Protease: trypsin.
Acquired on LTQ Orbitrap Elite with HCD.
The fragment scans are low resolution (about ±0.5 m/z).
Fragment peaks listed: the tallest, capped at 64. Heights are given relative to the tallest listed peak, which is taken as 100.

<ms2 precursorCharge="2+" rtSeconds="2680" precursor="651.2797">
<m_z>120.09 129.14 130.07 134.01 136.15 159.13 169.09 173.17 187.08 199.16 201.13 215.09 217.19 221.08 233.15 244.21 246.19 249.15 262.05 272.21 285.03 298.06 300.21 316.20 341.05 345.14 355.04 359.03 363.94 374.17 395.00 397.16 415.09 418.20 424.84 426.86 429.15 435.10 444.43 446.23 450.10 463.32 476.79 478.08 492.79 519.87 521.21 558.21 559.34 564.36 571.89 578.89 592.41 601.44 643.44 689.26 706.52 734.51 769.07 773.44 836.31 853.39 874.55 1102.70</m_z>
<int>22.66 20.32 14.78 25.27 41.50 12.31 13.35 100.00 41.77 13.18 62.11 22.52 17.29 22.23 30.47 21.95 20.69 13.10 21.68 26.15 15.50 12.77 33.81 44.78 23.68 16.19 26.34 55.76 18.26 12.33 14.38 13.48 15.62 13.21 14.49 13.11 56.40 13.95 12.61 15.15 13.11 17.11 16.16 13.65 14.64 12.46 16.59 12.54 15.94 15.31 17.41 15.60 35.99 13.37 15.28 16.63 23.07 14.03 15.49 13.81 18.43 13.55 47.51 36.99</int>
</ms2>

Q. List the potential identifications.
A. ADLYENFTDVD
How sure: high, 99%

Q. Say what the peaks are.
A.
120.09: F immonium
134.01: y_1
136.15: Y immonium
159.13: a_2
169.09: b_2-H2O
187.08: b_2
233.15: y_2
272.21: a_3
300.21: b_3
463.32: b_4
592.41: b_5
689.26: b_6-NH3
836.31: b_7-NH3
853.39: b_7

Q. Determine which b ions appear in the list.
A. b2, b3, b4, b5 and b7.

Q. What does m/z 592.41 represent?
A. The peak at m/z 592.41 is the ion b_5, which here means the first 5 residues (ADLYE), charge 1+.

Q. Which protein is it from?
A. Aspartokinase (Ccel_0528, B8I6L8, Ruminiclostridium cellulolyticum), residues 212 to 222.